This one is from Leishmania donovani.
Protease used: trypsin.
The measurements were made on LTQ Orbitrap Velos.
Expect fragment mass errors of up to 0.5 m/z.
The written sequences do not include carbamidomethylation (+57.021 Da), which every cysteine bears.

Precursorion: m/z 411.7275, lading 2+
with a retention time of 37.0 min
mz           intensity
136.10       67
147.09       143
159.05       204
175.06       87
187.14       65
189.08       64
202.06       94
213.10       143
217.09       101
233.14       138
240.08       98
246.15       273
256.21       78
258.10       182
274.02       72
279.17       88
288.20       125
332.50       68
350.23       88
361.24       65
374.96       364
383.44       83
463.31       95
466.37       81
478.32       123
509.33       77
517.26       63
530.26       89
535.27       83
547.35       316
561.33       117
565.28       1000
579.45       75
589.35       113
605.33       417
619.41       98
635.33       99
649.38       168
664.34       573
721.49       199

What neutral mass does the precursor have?
821.440 Da, where the mass equals 2 times (m/z − 1.00728).

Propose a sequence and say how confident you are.
TGVSTVMK (confidence 0.99)

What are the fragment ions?
565.28 (y5), 664.34 (y6), 159.05 (b2), 721.49 (y7), 258.10 (b3), 147.09 (y1), 478.32 (y4), 240.08 (b3-H2O), 361.24 (y7^2), 517.26 (a6)